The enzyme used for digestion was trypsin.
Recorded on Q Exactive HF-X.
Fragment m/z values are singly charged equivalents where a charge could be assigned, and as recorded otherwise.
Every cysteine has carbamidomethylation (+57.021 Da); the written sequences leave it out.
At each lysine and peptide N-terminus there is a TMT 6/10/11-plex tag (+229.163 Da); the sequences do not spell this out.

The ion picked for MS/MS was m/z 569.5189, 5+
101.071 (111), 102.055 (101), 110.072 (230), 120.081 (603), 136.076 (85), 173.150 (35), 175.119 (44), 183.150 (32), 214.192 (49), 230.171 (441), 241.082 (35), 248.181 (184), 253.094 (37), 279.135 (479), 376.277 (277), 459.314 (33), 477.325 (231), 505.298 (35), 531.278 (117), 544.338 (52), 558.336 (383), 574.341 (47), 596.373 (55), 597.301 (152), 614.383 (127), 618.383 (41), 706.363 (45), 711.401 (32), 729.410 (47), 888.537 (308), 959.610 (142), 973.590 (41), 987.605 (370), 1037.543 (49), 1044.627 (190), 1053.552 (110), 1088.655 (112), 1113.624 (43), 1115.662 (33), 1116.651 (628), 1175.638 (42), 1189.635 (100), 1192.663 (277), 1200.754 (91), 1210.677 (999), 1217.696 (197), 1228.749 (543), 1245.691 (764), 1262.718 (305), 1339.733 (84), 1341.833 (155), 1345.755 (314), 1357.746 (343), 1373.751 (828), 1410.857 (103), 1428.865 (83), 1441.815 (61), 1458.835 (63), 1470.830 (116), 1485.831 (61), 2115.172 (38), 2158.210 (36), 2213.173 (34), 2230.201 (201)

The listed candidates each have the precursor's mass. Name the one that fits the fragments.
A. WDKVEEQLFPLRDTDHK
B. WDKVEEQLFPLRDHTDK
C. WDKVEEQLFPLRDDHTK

WDKVEEQLFPLRDDHTK, candidate C. Looking at matched b and y ions, we get 13 for A, 13 for B and 16 for C.

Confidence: 0.99
Interpreted peaks: 376.277 y1 | 477.325 y2 | 614.383 y3 | 729.410 y4 | 1113.624 y7 | 1210.677 y8 | 1357.746 y9 | 1470.830 y10 | 531.278 b2 | 888.537 b3 | 987.605 b4 | 1116.651 b5 | 1245.691 b6 | 1373.751 b7 | 2115.172 b13 | 2230.201 b14 | 459.314 y2-H2O | 596.373 y3-H2O | 711.401 y4-H2O | 1192.663 y8-H2O | 1339.733 y9-H2O | 2213.173 b14-NH3 | 959.610 a4 | 1088.655 a5 | 1217.696 a6 | 1345.755 a7 | 253.094 int DH | 597.301 int PLRDD | 101.071 imm. Q | 102.055 imm. E | 110.072 imm. H | 120.081 imm. F | 230.171 tag ion